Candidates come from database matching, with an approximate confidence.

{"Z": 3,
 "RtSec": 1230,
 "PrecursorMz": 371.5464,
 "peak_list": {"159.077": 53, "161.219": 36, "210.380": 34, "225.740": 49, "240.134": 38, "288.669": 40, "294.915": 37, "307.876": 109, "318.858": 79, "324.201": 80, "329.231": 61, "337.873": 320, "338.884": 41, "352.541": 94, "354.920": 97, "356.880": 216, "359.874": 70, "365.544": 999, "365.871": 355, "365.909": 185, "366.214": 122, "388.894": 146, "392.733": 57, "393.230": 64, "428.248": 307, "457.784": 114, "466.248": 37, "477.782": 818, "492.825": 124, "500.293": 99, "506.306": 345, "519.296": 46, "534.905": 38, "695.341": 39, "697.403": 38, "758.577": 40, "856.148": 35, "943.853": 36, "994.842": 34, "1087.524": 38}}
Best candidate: GTVAHKIMQK
Chance of being right: 99%
Modifications: none | Formula: C48H85N15O13S | Theoretical neutral mass: 1111.6172 Da | Precursor error: +0.2 ppm | Bond coverage: 6 of 9 | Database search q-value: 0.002 | Source protein: Splicing factor 45 (RBM17, Q96I25) | Residues: 236-245 | Precursor neutral mass: 1111.617 Da | Order taken from the database: I7-K10
Peak annotations:
159.077 b(2)
240.134 b(3)-H2O
288.669 b(6)-H2O^2+
318.858 y(8)^3+
324.201 y(5)^2+
352.541 y(9)^3+
365.544 p-H2O^3+
365.871 p-NH3^3+
392.733 y(6)^2+
428.248 y(7)^2+
466.248 b(5)
477.782 y(8)^2+
519.296 y(4)

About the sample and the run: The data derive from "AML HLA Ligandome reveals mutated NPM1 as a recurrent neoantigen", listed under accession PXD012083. The sample is from Homo sapiens. The sample: material: peripheral blood mononuclear cells; clinical group: acute myeloid leukemia; extract: HLA-bound peptides (immunoprecipitation). The peptides went into the measurement without being digested by a protease. Fragmentation technique: CID.